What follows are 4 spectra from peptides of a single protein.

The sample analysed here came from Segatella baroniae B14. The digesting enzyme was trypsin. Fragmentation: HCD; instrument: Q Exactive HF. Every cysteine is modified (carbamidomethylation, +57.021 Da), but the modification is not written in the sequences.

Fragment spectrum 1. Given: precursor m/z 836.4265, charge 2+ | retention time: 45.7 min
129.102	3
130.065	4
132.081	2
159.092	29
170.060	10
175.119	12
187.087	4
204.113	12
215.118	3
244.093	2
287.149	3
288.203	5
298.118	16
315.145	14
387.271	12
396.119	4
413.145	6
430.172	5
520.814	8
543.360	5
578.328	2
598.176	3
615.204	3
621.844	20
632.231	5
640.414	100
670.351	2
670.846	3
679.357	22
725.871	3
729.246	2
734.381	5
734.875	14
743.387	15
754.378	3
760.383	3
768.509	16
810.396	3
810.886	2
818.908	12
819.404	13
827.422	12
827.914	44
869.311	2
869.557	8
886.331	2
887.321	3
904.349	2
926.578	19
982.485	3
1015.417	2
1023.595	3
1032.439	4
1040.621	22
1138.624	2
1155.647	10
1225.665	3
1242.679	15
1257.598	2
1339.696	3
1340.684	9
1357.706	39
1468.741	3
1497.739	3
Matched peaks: y1 +R at 175.119 | y2 +L at 288.203 | y3 +V at 387.271 | y5 +GV at 543.360 | y6 +P at 640.414 | y7 +K at 768.509 | y8 +T at 869.557 | y9 +G at 926.578 | y10 +N at 1040.621 | y10^2+ at 520.814 | y11 +D at 1155.647 | y11^2+ at 578.328 | y12 +S at 1242.679 | y12^2+ at 621.844 | y13 +D at 1357.706 | y13^2+ at 679.357 | y14^2+ +Q at 743.387 | b2 +WQ at 315.145 | b3 +D at 430.172 | b5 +SD at 632.231 | b8 +NGT at 904.349 | b9 +K at 1032.439 | b14 at 1497.739 | y10-17 at 1023.595 | y11-17 at 1138.624 | y13-18 at 1339.696 | y13-17 at 1340.684 | y13-18^2+ at 670.351 | y13-17^2+ at 670.846 | y14-17 at 1468.741 | y14-18^2+ at 734.381 | y14-17^2+ at 734.875 | b2-17 at 298.118 | b3-17 at 413.145 | b5-17 at 615.204 | b6-17 at 729.246 | b8-18 at 886.331 | b8-17 at 887.321 | b9-17 at 1015.417 | a2 at 287.149 | p-18^2+ at 827.422 | p-17^2+ at 827.914 | int QD at 244.093 | W immonium at 159.092
Peptide: WQDSDNGTKPGVVLR - 99%

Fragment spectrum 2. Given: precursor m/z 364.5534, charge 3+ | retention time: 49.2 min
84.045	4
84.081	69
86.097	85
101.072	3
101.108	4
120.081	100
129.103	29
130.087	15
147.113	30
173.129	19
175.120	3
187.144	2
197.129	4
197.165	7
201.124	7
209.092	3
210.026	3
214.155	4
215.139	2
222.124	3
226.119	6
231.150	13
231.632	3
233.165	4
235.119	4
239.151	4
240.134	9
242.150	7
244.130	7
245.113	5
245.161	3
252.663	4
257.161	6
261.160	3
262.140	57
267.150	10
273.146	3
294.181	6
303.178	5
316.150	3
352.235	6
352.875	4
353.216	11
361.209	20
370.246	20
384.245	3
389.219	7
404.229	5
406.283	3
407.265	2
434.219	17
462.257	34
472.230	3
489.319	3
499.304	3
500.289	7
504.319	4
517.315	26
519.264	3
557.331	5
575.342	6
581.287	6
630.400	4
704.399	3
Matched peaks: y1 +K at 147.113 | y2 +D at 262.140 | y3 +V at 361.209 | y4 +T at 462.257 | y4^2+ at 231.632 | y5 +L at 575.342 | b2 +KQ at 257.161 | b3 +L at 370.246 | b4 +F at 517.315 | b5 +L at 630.400 | y1-18 at 129.103 | y1-17 at 130.087 | y2-18 at 244.130 | y2-17 at 245.113 | y5-18 at 557.331 | y6-18 at 704.399 | b2-18 at 239.151 | b2-17 at 240.134 | b3-18 at 352.235 | b3-17 at 353.216 | b4-18 at 499.304 | b4-17 at 500.289 | a1 at 101.108 | a4 at 489.319 | int TV-28 at 173.129 | int LT-28 at 187.144 | int LT-18 at 197.129 | int TV at 201.124 | int QL-28 at 214.155 | int LT at 215.139 | int LF-28 at 233.165 | int QL at 242.150 | int LF at 261.160 | int TVD at 316.150 | int QLF at 389.219 | Q-17 immonium at 84.045 | K-17 immonium at 84.081 | L/I immonium at 86.097 | Q immonium at 101.072 | F immonium at 120.081
Peptide: KQLFLTVDK - 99%

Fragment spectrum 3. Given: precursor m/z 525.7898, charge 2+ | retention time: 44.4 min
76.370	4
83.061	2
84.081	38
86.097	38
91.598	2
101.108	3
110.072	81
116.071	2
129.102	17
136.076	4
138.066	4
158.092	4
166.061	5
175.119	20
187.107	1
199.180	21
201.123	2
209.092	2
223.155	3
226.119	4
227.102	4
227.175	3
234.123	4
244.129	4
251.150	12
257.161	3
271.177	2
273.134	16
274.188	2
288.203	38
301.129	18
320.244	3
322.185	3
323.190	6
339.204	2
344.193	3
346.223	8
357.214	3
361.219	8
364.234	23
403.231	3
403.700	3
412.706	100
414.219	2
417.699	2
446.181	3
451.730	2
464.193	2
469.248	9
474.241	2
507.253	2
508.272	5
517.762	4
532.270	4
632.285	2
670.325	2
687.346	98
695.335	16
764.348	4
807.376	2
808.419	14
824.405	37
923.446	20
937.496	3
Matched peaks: y1 +R at 175.119 | y2 +V at 274.188 | y3 +S at 361.219 | y5 +YY at 687.346 | y6 +H at 824.405 | y6^2+ at 412.706 | y7 +L at 937.496 | y7^2+ at 469.248 | b2 +LL at 227.175 | b3 +H at 364.234 | y1-17 at 158.092 | y2-17 at 257.161 | y3-17 at 344.193 | y4-17 at 507.253 | y5-17 at 670.325 | y6-17 at 807.376 | y6-18^2+ at 403.700 | b3-18 at 346.223 | a2 at 199.180 | int SV at 187.107 | int LH-28 at 223.155 | int LH at 251.150 | int HY-28 at 273.134 | int HY at 301.129 | int HYY at 464.193 | L/I immonium at 86.097 | H immonium at 110.072 | Y immonium at 136.076
Peptide: LLHYYSVR - 99%
Probably co-isolated: KDIYEDLR, charge 2, m/z 526.27; its peaks: b2 at 244.129 | y2 at 288.203 | b3 at 357.214 | y3 at 403.231 | y4 at 532.270 | y5 at 695.335 | b6 at 764.348 | y6 at 808.419 | y7 at 923.446

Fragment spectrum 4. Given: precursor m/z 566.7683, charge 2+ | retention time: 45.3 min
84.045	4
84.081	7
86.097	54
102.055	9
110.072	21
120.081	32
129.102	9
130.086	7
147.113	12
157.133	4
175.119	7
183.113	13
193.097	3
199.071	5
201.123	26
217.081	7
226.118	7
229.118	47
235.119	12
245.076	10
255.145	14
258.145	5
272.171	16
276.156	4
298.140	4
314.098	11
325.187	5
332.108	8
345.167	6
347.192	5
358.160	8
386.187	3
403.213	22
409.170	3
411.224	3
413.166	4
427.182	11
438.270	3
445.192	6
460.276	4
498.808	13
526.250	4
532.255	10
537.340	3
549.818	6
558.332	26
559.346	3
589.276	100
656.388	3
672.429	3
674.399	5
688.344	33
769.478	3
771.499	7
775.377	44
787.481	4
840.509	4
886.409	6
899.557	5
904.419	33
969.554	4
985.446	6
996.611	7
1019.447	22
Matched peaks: y1 +R at 175.119 | y2 +P at 272.171 | y3 +M at 403.213 | y4 +E at 532.255 | y5 +G at 589.276 | y6 +V at 688.344 | y7 +S at 775.377 | y8 +E at 904.419 | y9 +D at 1019.447 | b2 +LD at 229.118 | b3 +E at 358.160 | b4 +S at 445.192 | y2-17 at 255.145 | y3-17 at 386.187 | y8-18 at 886.409 | b4-18 at 427.182 | b5-18 at 526.250 | a2 at 201.123 | int ES-18 at 199.071 | int ES at 217.081 | int DE at 245.076 | int DES-18 at 314.098 | int DES at 332.108 | E-18 immonium at 84.045 | L/I immonium at 86.097 | E immonium at 102.055
Peptide: LDESVGEMPR - 99%
Probably co-isolated: HPQVIVLAEK, charge 2, m/z 567.34; its peaks: y1 at 147.113 | b2 at 235.119 | y2 at 276.156 | y3 at 347.192 | y4 at 460.276 | y5 at 559.346 | y6 at 672.429 | b6 at 674.399 | y7 at 771.499 | b7 at 787.481 | y8 at 899.557 | y9 at 996.611

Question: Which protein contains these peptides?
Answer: Putative SusD/RagB family protein (PBR_2392, D8DUB6).

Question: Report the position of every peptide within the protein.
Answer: LLHYYSVR (144-151), WQDSDNGTKPGVVLR (152-166), LDESVGEMPR (167-176), KQLFLTVDK (317-325).

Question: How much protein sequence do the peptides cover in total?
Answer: The sequence coverage is 42 of 538 residues, equal to 8%.